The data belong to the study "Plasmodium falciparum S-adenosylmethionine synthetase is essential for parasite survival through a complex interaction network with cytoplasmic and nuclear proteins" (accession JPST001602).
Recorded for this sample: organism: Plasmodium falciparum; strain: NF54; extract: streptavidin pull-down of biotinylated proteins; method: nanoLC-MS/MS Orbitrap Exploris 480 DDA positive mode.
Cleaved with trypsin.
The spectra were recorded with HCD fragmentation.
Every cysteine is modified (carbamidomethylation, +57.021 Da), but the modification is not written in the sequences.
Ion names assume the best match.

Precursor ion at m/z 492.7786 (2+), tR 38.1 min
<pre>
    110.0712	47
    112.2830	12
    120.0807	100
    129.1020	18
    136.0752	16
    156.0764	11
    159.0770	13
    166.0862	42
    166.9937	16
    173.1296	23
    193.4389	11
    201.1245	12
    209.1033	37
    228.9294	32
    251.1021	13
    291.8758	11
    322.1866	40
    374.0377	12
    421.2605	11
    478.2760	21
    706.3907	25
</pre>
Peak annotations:
imm. F	120.0807
imm. H	110.0712
y1	166.0862
b3	322.1866
b2	209.1033
b7	706.3907
b5	478.2760
b4	421.2605
Peptide: AHIVGIDIF
Match confidence: secure, 99%
Calculated mass: 983.5440 Da
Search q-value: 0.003
Observed mass: 983.543 Da
Termini: one end was not made by the enzyme
Order not shown by the fragments: A1-H2, I6-D7